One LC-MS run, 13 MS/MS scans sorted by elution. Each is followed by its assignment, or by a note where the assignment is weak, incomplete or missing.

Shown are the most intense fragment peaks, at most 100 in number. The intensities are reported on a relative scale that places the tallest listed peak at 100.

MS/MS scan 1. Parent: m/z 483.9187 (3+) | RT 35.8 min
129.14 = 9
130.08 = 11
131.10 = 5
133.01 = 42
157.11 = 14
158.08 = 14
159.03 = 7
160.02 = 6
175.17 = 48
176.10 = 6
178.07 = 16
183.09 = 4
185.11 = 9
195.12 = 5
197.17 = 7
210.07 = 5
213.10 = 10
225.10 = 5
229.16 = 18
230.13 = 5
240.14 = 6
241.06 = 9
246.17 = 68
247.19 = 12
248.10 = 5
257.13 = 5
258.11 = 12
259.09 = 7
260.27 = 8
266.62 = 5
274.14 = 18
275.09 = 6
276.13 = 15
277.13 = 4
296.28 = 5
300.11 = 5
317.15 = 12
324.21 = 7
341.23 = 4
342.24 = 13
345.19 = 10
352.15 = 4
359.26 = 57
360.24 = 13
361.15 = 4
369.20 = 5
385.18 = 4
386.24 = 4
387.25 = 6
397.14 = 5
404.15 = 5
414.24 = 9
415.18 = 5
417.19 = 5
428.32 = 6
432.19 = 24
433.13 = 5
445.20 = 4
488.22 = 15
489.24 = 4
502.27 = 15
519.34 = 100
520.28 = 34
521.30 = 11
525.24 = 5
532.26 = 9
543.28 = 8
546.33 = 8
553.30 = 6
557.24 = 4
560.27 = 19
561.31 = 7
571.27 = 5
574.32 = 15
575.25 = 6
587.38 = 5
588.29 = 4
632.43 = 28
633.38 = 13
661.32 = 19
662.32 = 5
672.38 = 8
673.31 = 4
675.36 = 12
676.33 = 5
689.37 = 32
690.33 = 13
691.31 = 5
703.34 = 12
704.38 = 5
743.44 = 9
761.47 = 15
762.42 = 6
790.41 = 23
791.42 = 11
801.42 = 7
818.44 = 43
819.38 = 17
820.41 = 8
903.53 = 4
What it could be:
1. [Carbamyl]-TLRSFLEQDAAR | 0.80
What each peak is: 157.11 y1-18, 158.08 y1-17, 175.17 y1, 229.16 y2-17, 240.14 b2-18, 246.17 y2, 258.11 b2, 317.15 y3, 345.19 y6(2+), 414.24 b3, 432.19 y4, 433.13 y4 iso1, 543.28 y5-17, 560.27 y5, 561.31 y5 iso1, 689.37 y6, 690.33 y6 iso1, 743.44 b6-18, 761.47 b6, 762.42 b6 iso1

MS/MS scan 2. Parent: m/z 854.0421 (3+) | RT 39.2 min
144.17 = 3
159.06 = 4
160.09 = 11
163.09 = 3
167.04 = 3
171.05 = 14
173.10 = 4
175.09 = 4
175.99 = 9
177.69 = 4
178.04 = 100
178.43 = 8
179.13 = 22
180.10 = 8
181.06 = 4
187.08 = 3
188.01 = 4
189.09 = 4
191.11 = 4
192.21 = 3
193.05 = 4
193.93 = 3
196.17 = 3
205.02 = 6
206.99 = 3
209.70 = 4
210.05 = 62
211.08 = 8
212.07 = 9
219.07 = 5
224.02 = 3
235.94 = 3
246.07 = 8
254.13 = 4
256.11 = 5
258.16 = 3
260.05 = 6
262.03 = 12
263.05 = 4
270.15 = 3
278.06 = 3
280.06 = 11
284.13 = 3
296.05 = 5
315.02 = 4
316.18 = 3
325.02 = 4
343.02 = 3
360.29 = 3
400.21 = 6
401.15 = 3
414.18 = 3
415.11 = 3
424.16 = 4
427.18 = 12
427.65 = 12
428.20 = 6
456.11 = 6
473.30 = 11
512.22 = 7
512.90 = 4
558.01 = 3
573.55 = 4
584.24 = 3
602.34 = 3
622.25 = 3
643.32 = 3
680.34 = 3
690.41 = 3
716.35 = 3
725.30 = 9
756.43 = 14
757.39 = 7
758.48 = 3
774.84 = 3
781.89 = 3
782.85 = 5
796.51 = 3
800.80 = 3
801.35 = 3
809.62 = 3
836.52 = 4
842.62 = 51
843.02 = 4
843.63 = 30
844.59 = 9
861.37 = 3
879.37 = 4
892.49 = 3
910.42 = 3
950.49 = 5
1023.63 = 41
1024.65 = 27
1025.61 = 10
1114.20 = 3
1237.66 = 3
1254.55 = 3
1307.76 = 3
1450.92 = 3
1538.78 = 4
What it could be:
1. GEDGDP[Oxidation]GQP[Oxidation]GPP[Oxidation]GPSGEAGPP[Oxidation]GP[Oxidation]P[Oxidation]GKR | 0.30
What each peak is: 159.06 a2, 175.09 y1, 187.08 b2, 284.13 b3-18, 360.29 y3, 427.18 y8(2+), 473.30 y4, 643.32 y6, 756.43 y7, 757.39 y7 iso1, 892.49 y9-18, 910.42 y9, 1254.55 y13

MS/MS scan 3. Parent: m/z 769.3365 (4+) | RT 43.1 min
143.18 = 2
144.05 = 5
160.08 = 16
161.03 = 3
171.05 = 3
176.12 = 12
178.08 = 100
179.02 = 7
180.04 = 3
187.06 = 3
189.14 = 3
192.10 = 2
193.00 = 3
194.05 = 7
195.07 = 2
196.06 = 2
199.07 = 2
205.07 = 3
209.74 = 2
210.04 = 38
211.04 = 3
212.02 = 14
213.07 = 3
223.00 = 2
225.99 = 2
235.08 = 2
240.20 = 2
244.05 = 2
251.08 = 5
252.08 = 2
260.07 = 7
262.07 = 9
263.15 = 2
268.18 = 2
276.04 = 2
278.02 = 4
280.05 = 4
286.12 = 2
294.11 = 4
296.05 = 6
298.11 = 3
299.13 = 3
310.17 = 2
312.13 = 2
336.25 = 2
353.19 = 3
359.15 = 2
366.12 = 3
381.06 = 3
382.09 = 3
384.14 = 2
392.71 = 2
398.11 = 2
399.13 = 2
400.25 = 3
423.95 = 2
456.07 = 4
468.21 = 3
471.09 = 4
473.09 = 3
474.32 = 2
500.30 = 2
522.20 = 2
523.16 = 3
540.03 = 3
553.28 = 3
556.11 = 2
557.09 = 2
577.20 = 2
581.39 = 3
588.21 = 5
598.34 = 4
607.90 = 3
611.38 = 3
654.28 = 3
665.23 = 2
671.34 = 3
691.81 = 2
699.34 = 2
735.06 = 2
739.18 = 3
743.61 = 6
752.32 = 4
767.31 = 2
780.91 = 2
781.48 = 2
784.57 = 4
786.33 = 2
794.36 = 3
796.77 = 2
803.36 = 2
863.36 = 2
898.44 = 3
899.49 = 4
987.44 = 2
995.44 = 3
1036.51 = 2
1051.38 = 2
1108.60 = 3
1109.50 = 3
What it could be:
1. [Carbamidomethyl]-ATEGDKGVYEC[Carbamidomethyl]SC[Carbamidomethyl]GTDKTNC[Carbamidomethyl]NIGVEPR | 0.35
What each peak is: 212.02 b2-18, 359.15 b3, 500.30 y4, 784.57 y7

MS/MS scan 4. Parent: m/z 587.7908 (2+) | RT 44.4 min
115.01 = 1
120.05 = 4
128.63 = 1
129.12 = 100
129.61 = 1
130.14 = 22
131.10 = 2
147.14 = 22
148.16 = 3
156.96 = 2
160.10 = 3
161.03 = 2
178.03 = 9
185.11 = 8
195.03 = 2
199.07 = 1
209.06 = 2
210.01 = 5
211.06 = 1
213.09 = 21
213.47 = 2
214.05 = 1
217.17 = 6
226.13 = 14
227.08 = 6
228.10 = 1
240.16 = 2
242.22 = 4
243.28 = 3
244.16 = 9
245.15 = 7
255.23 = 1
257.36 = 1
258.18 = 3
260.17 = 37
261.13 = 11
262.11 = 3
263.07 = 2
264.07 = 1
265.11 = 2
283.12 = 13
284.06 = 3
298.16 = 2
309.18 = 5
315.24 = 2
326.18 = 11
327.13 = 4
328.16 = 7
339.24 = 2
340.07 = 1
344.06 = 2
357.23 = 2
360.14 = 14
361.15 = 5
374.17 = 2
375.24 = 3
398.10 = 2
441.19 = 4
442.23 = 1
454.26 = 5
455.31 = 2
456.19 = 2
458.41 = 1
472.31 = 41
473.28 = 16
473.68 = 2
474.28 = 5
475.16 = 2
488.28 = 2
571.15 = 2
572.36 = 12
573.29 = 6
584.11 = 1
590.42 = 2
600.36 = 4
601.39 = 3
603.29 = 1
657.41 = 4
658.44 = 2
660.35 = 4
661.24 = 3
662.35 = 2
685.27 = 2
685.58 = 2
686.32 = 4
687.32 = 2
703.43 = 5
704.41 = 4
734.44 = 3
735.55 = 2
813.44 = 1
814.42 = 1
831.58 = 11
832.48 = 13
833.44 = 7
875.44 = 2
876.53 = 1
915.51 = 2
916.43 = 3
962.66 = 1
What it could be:
1. [Carbamyl]-GDKPFDPDLK | 0.75
What each peak is: 120.05 F immonium, 129.12 y1-18, 147.14 y1, 242.22 y2-18, 260.17 y2, 326.18 b3-18, 344.06 b3, 375.24 y3, 441.19 b4, 442.23 b4 iso1, 454.26 y4-18, 472.31 y4, 473.28 y4 iso1, 685.27 b6-18, 686.32 b6-17, 703.43 b6, 734.44 y6, 735.55 y6 iso1, 831.58 y7, 915.51 b8

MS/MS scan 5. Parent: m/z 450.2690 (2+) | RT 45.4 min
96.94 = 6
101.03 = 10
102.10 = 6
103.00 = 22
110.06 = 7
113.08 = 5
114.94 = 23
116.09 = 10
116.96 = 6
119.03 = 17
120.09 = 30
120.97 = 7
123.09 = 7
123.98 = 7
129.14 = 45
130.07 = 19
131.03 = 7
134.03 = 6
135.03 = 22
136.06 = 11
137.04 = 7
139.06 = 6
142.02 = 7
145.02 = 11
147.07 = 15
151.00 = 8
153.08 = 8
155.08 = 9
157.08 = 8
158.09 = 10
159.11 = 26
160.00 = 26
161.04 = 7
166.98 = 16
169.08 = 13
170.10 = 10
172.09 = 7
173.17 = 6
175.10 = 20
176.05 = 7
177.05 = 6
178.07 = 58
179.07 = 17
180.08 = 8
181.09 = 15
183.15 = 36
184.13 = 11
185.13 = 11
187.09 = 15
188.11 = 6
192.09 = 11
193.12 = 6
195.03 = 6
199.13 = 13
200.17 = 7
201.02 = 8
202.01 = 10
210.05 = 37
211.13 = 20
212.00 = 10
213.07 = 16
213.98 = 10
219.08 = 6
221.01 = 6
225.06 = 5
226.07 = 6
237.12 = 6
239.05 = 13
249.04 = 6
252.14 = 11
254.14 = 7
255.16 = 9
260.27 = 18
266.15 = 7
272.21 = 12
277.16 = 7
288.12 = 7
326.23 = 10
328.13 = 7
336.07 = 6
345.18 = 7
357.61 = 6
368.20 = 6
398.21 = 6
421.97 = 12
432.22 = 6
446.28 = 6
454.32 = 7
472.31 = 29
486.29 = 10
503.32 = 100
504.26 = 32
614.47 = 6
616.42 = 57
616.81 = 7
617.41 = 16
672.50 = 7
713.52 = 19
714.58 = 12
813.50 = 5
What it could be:
1. VSPLGTLGR | 0.99
PTMs: none
Formula: C39H70N12O12
Bond coverage: 6 of 8
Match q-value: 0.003
What each peak is: 158.09 y1-17, 159.11 a2, 169.08 b2-18, 175.10 y1, 187.09 b2, 252.14 y5(2+), 266.15 b3-18, 345.18 y3, 446.28 y4, 454.32 b5, 486.29 y5-17, 503.32 y5, 504.26 y5 iso1, 616.42 y6, 713.52 y7

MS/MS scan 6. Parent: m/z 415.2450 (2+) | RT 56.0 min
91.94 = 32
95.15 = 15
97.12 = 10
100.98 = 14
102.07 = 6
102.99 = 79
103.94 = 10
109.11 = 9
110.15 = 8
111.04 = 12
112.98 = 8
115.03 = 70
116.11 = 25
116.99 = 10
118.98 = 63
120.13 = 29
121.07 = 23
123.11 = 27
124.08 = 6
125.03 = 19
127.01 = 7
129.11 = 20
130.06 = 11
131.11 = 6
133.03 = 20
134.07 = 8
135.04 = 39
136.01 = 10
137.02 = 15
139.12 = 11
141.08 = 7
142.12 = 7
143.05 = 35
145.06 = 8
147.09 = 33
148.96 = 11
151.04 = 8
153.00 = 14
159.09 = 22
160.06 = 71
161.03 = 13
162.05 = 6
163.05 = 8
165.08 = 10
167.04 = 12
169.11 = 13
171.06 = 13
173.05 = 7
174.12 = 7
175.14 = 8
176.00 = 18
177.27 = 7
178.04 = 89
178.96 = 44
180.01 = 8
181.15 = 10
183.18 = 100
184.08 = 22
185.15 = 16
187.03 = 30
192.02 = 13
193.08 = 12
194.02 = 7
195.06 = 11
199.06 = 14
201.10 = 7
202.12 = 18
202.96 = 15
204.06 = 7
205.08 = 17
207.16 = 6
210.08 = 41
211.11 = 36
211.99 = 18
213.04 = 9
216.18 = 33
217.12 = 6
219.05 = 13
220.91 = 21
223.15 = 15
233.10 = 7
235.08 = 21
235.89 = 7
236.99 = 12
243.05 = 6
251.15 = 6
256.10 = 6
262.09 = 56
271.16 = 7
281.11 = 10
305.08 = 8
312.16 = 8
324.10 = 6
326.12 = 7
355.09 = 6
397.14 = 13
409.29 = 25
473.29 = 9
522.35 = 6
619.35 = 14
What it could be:
1. PIPIFDK | 0.40
2. PLPIFDK | 0.40
I/L variants: identical fragment masses.
What each peak is under the best match: 129.11 y1-18, 147.09 y1, 183.18 a2, 262.09 y2, 409.29 y3, 522.35 y4, 619.35 y5

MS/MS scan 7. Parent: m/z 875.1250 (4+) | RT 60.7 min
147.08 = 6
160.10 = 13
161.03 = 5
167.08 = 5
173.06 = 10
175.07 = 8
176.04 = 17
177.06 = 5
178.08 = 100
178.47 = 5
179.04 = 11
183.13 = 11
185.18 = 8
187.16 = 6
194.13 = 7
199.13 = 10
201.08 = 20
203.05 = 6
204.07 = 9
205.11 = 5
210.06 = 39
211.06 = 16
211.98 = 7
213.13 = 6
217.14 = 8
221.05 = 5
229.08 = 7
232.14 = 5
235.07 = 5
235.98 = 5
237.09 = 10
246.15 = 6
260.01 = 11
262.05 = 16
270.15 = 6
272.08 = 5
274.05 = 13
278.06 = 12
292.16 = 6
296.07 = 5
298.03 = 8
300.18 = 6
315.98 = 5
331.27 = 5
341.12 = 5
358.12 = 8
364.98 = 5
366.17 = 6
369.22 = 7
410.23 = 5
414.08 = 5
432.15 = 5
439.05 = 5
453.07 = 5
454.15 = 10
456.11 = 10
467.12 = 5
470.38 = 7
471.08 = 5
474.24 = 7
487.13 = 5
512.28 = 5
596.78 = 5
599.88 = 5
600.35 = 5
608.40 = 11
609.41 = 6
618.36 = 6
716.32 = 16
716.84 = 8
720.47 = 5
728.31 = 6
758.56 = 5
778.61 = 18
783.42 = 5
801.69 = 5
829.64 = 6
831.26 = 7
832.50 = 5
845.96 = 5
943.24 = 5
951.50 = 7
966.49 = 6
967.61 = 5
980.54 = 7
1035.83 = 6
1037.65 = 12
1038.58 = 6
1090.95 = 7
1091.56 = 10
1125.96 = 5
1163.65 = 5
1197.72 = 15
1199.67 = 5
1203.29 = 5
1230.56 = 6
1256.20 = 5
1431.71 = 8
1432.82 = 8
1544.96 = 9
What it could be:
1. EVEC[Carbamidomethyl]TTYSEIC[Carbamidomethyl]TM[Carbamidomethyl]EYIPHC[Carbamidomethyl]GSDGIVYGNR | 0.30
2. EVEC[Carbamidomethyl]TTYSEIC[Carbamidomethyl]TM[Carbamidomethyl]EYLPHC[Carbamidomethyl]GSDGIVYGNR | 0.05
I/L variants: identical fragment masses.
What each peak is under the best match: 260.01 b4(2+), 608.40 y5, 720.47 b6, 778.61 y7, 980.54 y9, 1037.65 y10, 1038.58 y10 iso1, 1197.72 y11, 1544.96 y14

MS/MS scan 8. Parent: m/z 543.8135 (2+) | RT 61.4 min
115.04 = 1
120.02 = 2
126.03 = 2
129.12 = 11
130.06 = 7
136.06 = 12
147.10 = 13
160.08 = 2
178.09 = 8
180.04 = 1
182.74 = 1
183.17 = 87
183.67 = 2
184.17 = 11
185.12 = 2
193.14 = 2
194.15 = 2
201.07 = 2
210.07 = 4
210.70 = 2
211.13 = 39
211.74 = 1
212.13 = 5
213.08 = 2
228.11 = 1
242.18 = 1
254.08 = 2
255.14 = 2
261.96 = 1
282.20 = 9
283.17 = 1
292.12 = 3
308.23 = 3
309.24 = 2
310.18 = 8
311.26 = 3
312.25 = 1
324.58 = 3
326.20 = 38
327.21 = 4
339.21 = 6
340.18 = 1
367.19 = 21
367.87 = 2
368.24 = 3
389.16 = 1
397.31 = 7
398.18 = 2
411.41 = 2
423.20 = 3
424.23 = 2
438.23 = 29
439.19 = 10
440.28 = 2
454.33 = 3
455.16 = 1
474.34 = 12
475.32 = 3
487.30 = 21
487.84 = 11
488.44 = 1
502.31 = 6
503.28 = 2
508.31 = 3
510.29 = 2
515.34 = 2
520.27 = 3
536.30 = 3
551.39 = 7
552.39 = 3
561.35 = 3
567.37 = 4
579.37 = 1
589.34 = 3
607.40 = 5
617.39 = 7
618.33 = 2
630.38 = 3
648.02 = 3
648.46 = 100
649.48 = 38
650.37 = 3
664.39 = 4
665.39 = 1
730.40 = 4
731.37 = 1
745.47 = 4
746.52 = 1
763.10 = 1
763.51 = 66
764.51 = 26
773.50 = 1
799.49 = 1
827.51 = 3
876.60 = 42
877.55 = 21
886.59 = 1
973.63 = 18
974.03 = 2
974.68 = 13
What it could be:
1. IPLDPIAGYK | 0.99
PTMs: none
Formula: C52H83N11O14
Bond coverage: 9 of 9
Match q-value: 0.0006
What each peak is: 129.12 y1-18, 136.06 Y immonium, 147.10 y1, 183.17 a2, 193.14 b2-18, 211.13 b2, 292.12 y2-18, 310.18 y2, 367.19 y3, 438.23 y4, 439.19 y4 iso1, 487.30 y9(2+), 508.31 a5, 536.30 b5, 551.39 y5, 552.39 y5 iso1, 630.38 y6-18, 648.46 y6, 745.47 y7-18, 746.52 y7-18 iso1, 763.51 y7, 764.51 y7 iso1, 876.60 y8, 877.55 y8 iso1, 973.63 y9

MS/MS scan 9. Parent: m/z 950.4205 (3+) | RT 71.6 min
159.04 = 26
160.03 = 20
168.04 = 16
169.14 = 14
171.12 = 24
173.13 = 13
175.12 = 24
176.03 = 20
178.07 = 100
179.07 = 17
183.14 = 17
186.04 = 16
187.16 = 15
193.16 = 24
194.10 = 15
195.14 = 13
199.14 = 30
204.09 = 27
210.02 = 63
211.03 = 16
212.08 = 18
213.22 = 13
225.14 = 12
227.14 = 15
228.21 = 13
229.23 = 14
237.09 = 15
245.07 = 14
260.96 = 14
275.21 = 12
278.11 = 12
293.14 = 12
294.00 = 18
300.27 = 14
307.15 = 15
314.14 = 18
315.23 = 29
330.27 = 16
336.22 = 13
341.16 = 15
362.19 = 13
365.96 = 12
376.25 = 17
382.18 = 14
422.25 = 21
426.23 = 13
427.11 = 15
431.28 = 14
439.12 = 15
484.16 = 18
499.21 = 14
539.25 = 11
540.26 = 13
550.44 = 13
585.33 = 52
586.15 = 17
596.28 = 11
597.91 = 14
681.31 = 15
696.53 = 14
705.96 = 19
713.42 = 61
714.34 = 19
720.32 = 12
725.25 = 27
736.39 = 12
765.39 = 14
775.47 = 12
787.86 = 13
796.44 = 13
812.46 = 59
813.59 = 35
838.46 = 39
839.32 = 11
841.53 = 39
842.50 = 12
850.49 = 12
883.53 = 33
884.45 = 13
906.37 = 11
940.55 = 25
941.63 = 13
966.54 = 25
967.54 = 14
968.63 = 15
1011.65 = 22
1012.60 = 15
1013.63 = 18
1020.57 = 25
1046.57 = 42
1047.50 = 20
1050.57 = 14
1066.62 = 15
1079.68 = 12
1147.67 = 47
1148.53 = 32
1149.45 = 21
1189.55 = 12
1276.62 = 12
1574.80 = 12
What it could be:
1. KGNDDHWIIDTDYETYAVQYSC[Carbamidomethyl]R | 0.99
PTMs: carbamidomethylation on C22
Formula: C124H177N33O43S
Bond coverage: 14 of 22
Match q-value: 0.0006
What each peak is: 159.04 W immonium, 175.12 y1, 300.27 b3, 422.25 y3, 585.33 y4, 586.15 y4 iso1, 597.91 b10(2+), 705.96 b12(2+), 713.42 y5, 714.34 y5 iso1, 720.32 y11(2+), 812.46 y6, 813.59 y6 iso1, 883.53 y7, 884.45 y7 iso1, 966.54 b8, 967.54 b8 iso1, 1046.57 y8, 1047.50 y8 iso1, 1079.68 b9, 1147.67 y9, 1148.53 y9 iso1, 1276.62 y10

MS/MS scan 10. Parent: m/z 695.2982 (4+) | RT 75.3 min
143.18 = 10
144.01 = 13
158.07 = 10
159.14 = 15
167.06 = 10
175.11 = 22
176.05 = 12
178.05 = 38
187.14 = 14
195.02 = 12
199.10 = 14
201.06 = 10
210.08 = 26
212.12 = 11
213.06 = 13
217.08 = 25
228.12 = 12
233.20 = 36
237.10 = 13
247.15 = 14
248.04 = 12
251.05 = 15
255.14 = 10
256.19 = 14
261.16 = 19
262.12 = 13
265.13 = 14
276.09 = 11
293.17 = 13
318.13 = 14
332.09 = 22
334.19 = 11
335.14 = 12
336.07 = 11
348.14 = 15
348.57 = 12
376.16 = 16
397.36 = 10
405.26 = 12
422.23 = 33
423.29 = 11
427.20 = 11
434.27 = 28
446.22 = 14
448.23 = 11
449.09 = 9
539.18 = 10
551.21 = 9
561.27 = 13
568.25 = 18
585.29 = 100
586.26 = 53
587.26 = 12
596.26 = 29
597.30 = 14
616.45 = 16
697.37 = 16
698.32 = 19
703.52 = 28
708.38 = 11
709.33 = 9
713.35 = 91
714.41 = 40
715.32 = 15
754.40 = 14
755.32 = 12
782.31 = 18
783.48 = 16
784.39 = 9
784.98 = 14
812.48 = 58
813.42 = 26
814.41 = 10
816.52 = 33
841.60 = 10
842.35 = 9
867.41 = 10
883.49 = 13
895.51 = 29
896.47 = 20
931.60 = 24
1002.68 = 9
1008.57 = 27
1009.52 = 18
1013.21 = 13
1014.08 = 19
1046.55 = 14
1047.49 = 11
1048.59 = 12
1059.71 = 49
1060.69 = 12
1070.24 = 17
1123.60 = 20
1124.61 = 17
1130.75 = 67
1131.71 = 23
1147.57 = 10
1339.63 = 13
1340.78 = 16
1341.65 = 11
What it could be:
1. [Carbamidomethyl]-GNDDHWIIDTDYETYAVQYSC[Carbamidomethyl]R | 0.55
2. GNDDH[Carbamidomethyl]WIIDTDYETYAVQYSC[Carbamidomethyl]R | 0.15
Same sequence; the site is what is uncertain.
What each peak is under the best match: 159.14 W immonium, 175.11 y1, 201.06 a2, 318.13 y2-17, 335.14 y2, 422.23 y3, 423.29 y3 iso1, 448.23 b7(2+), 568.25 y4-17 or a5, 585.29 y4, 596.26 b5, 597.30 b5 iso1, 713.35 y5, 714.41 y5 iso1, 782.31 b6, 812.48 y6, 813.42 y6 iso1, 816.52 b13(2+), 883.49 y7, 895.51 b7, 896.47 b7 iso1, 1008.57 b8, 1009.52 b8 iso1, 1046.55 y8, 1047.49 y8 iso1, 1123.60 b9, 1124.61 b9 iso1, 1147.57 y9, 1339.63 b11

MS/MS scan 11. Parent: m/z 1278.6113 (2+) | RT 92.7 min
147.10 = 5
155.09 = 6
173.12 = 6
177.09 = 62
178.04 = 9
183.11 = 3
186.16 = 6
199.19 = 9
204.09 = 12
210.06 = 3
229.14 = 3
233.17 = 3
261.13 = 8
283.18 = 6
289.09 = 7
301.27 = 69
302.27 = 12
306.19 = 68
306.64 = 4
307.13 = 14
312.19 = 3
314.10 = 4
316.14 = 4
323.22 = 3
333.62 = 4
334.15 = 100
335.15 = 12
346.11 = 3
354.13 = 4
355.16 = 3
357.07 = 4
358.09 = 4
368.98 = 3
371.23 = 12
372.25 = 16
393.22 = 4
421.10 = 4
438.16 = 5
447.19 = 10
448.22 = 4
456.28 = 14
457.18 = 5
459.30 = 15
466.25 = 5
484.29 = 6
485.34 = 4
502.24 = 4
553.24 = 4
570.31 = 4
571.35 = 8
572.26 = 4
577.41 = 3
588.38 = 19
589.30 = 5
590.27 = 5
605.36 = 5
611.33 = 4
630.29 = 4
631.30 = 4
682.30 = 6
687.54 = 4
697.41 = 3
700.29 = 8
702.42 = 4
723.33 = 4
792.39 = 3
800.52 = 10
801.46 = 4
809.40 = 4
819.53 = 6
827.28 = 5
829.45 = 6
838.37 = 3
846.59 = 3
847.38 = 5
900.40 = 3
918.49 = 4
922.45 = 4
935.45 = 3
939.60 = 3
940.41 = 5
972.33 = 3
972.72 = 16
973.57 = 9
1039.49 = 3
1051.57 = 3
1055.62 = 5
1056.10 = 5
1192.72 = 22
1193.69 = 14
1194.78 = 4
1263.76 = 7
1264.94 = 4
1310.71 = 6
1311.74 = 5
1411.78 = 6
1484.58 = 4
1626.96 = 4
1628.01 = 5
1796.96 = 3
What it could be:
1. GFEIPTN[Deamidated]GLSEFAGYGDLVESAPGK | 0.45
What each peak is: 147.10 y1, 177.09 a2, 186.16 y2-18, 204.09 y2, 283.18 y3-18, 301.27 y3, 306.19 a3, 316.14 b3-18, 334.15 b3, 372.25 y4, 447.19 b4, 448.22 b4 iso1, 459.30 y5, 570.31 y6-18, 571.35 y6-17, 572.26 y6-17 iso1, 588.38 y6, 589.30 y6 iso1, 687.54 y7, 800.52 y8, 801.46 y8 iso1, 972.72 y10, 973.57 y10 iso1, 1055.62 y21(2+), 1192.72 y12, 1193.69 y12 iso1, 1263.76 y13, 1264.94 y13 iso1, 1626.96 y16, 1628.01 y16 iso1, 1796.96 y18

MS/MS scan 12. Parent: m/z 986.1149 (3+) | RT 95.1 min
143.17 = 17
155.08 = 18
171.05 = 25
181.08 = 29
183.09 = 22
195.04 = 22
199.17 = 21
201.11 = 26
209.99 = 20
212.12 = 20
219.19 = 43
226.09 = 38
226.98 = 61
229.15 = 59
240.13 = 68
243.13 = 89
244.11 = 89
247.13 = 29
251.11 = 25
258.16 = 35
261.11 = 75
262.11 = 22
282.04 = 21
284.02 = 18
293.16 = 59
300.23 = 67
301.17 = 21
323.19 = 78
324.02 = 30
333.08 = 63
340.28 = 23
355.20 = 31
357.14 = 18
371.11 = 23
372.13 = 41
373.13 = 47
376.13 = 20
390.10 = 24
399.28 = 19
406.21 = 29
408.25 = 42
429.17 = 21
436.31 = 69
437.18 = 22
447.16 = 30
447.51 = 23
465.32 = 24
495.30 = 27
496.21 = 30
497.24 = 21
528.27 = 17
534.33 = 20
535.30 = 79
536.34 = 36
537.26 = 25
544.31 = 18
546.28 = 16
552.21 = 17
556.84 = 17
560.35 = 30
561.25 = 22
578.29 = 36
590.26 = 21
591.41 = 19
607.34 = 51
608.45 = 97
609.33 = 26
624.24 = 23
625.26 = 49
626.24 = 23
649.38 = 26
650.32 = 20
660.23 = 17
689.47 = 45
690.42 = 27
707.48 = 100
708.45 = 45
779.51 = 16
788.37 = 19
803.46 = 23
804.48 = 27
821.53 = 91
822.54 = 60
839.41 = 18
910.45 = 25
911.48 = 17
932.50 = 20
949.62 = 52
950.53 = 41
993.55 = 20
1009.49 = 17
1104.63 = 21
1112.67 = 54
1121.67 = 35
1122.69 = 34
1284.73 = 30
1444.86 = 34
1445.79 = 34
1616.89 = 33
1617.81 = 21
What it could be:
1. ATPPQIVNGDQYC[Carbamidomethyl]GDYELFVEAVEQN | 0.99
PTMs: carbamidomethylation on C13
Formula: C129H190N32O46S
Bond coverage: 14 of 25
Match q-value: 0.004
What each peak is: 155.08 b2-18, 243.13 y2-18, 261.11 y2, 390.10 y3, 495.30 b5, 560.35 y5, 608.45 b6, 609.33 b6 iso1, 689.47 y6, 707.48 b7, 708.45 b7 iso1, 788.37 y7, 803.46 b8-18, 804.48 b8-17, 821.53 b8, 822.54 b8 iso1, 993.55 b10, 1104.63 b11-17, 1121.67 b11, 1284.73 b12, 1444.86 b13, 1445.79 b13 iso1, 1616.89 b15, 1617.81 b15 iso1

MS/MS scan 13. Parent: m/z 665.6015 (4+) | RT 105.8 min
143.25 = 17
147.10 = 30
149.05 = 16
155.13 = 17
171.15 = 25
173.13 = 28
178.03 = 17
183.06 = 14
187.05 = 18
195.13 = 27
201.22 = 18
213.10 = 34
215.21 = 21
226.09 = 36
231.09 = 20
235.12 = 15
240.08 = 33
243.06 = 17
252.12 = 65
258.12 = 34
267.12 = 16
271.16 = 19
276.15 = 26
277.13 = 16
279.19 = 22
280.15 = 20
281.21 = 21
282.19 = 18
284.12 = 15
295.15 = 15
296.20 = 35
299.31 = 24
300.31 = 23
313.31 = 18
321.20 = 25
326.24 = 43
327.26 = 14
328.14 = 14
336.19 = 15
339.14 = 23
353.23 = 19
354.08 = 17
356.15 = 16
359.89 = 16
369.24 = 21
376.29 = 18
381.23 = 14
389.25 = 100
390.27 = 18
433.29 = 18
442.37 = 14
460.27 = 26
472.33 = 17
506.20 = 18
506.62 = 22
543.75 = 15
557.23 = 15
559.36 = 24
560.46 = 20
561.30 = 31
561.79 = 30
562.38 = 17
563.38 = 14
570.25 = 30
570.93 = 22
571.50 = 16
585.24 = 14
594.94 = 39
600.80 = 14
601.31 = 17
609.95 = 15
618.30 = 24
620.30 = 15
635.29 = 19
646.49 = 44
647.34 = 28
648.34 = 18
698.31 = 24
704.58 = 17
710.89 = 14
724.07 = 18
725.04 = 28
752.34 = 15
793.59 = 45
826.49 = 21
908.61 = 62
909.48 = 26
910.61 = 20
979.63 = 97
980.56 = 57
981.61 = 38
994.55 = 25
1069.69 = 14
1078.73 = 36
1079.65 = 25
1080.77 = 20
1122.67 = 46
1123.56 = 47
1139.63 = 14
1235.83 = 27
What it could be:
1. [Carbamidomethyl]-QKPQITEEQLETVVADFSGLLEK | 0.25
2. QKPQITEE[Carbamidomethyl]QLETVVADFSGLLEK | 0.15
3. QKPQITE[Carbamidomethyl]EQLETVVADFSGLLEK | 0.15
4. QK[Carbamidomethyl]PQITEEQLETVVADFSGLLEK | 0.15
Same sequence; the site is what is uncertain.
What each peak is under the best match: 147.10 y1, 276.15 y2, 389.25 y3, 390.27 y3 iso1, 559.36 y5, 570.25 b9(2+), 646.49 y6, 704.58 y13(2+), 793.59 y7, 908.61 y8, 909.48 y8 iso1, 979.63 y9, 980.56 y9 iso1, 994.55 b8-17, 1078.73 y10, 1122.67 b9-17, 1139.63 b9

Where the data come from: Proteins were cut into peptides with trypsin. The spectra were recorded with HCD fragmentation. Fragment tolerance: 0.5 m/z.